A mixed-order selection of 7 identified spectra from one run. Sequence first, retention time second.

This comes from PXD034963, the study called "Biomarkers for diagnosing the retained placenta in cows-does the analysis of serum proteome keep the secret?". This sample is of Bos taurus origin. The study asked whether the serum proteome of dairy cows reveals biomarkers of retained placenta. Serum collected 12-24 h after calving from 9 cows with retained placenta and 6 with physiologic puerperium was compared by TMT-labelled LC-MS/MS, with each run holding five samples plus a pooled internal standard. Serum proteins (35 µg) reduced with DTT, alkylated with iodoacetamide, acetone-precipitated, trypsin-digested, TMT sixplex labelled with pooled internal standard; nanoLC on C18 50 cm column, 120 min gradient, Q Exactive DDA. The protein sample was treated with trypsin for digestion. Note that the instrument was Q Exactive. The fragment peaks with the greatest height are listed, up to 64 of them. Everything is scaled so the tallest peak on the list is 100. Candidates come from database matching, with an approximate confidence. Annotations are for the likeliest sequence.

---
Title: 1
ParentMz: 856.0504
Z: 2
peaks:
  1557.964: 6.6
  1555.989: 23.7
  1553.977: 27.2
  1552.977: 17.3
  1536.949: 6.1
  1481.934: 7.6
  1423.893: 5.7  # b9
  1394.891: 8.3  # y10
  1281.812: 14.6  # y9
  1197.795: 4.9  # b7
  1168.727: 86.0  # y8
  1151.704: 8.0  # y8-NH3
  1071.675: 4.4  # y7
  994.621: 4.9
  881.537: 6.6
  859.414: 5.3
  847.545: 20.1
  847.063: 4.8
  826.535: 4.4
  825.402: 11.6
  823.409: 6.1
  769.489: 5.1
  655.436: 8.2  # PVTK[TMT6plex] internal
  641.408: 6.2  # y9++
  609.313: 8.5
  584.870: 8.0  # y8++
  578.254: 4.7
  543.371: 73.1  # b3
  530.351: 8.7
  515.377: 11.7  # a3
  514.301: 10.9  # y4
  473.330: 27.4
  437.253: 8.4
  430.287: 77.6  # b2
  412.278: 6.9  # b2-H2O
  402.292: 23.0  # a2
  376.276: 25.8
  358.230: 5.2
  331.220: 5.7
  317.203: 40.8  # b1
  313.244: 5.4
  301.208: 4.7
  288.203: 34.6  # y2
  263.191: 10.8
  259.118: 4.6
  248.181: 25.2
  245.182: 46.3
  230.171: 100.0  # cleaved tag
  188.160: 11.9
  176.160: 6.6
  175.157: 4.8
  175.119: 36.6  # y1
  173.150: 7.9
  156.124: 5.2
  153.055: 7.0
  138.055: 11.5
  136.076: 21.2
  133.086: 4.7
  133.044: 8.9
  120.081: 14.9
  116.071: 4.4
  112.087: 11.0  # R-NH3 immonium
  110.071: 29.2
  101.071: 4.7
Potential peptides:
* [TMT6plex]-SLLPVTK[TMT6plex]PEIR: high, 99%
Eluted at 70.7 min

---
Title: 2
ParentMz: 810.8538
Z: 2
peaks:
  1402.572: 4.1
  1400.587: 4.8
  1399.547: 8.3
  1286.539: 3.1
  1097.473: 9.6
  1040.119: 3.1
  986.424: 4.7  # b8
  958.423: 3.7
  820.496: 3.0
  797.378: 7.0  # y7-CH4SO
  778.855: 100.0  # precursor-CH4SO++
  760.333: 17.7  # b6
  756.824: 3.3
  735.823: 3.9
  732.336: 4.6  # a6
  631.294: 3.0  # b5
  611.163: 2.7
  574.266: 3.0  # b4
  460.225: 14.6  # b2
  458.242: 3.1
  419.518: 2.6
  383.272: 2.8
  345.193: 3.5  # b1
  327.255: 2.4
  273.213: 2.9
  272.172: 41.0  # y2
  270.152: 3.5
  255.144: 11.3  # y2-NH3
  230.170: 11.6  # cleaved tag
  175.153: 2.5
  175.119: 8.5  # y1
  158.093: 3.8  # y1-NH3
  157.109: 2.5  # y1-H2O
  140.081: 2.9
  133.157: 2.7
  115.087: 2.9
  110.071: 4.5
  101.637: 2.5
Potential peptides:
* [TMT6plex]-DDGGGEPESM[Oxidation]EPR: high, 99%
Eluted at 41.9 min

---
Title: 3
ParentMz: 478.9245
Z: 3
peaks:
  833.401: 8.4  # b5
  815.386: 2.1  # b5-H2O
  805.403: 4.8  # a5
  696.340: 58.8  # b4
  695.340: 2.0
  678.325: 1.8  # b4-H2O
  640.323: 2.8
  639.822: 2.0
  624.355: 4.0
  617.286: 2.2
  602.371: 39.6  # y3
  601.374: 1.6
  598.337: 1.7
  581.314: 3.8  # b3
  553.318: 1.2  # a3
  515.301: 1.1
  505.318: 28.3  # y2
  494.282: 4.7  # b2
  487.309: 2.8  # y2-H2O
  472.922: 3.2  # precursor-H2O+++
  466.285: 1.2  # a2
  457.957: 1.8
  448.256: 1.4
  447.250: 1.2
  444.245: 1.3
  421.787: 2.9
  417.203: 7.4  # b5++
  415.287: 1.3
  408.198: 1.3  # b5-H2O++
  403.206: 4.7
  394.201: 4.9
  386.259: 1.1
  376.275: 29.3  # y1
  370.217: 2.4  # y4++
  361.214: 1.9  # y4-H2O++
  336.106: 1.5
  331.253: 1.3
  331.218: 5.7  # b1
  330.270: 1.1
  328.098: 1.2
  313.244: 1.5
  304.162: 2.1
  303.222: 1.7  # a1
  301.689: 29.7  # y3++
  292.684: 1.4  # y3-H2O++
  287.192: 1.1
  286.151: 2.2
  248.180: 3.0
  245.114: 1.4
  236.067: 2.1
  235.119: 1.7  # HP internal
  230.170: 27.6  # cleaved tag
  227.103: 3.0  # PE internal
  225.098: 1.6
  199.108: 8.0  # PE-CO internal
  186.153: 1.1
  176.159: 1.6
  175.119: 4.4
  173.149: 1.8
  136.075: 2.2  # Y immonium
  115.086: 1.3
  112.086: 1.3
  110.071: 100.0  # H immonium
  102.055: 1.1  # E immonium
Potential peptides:
* [TMT6plex]-TYSDHPEK[TMT6plex]: high, 99%
Eluted at 41.2 min

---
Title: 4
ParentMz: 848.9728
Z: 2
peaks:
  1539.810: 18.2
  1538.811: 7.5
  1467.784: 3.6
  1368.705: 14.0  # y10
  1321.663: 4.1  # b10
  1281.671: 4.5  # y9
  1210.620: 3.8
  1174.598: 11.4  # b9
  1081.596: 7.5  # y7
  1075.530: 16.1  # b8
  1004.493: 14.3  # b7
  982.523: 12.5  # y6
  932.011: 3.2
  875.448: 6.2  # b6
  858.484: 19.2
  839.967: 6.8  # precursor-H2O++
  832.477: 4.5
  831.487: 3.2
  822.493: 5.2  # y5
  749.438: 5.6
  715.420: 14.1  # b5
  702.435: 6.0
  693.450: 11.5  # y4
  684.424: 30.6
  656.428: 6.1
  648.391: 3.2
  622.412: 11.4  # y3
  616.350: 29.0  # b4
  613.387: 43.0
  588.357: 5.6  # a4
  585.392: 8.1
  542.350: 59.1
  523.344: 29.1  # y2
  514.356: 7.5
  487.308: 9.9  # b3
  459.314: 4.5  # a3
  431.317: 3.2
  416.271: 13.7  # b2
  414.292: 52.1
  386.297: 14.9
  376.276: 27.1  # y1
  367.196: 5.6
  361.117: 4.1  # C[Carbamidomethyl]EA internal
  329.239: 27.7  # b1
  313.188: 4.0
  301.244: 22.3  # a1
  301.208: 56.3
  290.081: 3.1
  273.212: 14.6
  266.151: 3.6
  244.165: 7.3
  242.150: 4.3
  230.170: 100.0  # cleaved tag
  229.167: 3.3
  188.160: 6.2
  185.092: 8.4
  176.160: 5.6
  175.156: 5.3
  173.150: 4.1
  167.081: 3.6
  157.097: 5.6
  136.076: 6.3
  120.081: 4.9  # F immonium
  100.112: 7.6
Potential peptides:
* [TMT6plex]-VSAEVC[Carbamidomethyl]EAVFK[TMT6plex]: high, 99%
Eluted at 78.5 min

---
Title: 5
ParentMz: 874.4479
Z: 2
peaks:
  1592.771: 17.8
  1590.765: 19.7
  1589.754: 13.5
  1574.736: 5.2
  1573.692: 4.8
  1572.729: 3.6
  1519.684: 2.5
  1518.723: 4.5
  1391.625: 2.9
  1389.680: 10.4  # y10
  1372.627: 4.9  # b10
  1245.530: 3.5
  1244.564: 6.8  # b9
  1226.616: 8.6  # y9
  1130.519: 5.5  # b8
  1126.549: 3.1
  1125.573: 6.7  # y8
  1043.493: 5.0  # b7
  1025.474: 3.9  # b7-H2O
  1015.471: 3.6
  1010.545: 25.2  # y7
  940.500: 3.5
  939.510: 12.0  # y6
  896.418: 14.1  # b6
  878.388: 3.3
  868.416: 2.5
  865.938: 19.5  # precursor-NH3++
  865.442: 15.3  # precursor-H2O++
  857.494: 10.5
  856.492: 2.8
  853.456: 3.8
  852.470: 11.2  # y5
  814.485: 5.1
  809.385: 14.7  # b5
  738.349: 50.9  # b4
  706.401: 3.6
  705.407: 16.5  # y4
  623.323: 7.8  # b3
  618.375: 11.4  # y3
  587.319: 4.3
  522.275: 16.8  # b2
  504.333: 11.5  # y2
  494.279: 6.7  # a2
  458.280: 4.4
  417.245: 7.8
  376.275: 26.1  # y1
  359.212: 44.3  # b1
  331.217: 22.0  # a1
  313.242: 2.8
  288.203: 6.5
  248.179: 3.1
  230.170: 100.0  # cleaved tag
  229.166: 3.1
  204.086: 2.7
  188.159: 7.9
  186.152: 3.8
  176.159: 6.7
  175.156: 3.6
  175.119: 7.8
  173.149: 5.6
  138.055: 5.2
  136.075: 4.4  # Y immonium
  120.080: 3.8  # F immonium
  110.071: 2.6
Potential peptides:
* [TMT6plex]-EYTDASFSNQK[TMT6plex]: high, 99%
Eluted at 60.7 min

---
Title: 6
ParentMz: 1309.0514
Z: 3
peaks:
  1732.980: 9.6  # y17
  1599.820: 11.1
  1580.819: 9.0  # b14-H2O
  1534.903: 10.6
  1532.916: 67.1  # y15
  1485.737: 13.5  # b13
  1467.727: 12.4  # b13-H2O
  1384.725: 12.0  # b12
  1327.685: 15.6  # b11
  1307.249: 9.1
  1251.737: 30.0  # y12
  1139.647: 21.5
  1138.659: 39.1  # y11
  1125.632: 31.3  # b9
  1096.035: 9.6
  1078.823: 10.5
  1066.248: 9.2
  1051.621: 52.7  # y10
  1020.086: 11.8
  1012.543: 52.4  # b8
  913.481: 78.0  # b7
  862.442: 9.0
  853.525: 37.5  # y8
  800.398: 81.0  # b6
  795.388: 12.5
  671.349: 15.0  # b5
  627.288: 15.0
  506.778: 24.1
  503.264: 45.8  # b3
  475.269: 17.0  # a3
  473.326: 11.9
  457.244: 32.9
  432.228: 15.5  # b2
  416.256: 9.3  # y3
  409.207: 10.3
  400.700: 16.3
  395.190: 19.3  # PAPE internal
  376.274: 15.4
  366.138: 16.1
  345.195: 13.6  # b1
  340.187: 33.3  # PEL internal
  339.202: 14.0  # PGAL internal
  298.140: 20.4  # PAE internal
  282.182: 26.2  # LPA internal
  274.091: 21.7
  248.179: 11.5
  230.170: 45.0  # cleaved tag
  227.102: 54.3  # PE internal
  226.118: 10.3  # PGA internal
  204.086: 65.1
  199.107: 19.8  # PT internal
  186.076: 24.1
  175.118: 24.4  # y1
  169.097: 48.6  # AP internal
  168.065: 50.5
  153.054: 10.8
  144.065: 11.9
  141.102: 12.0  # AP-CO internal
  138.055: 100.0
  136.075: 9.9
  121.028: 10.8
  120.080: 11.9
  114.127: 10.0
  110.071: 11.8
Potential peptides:
* [TMT6plex]-DSAPAELVLSDGTLPAPELSAEPAILSPTPGALVQLR: high, 99%
Eluted at 108.7 min

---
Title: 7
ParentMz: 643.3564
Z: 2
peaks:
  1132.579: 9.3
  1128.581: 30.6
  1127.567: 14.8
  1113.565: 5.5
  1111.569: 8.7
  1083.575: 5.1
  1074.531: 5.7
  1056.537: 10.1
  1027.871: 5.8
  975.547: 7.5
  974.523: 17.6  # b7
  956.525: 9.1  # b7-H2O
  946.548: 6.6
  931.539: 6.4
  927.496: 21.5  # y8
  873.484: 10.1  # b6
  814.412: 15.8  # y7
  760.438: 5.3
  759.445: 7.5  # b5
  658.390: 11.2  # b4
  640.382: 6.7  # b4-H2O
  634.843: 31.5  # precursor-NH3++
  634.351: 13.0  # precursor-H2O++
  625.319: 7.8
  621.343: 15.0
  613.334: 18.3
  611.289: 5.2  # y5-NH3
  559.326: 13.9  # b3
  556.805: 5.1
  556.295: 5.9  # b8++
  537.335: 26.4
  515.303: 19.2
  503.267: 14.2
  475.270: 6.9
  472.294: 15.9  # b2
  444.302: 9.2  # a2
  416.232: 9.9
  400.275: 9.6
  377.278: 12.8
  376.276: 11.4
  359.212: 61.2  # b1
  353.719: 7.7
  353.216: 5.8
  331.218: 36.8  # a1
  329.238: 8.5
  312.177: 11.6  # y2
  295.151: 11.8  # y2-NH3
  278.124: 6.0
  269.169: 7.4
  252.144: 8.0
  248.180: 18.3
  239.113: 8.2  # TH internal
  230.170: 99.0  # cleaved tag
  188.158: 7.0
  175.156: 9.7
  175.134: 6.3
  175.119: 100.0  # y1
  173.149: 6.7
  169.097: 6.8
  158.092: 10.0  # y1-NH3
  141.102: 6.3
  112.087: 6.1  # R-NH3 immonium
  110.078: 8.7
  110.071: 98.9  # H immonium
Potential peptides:
* [TMT6plex]-EISVTNTHR: high, 99%
Eluted at 41.3 min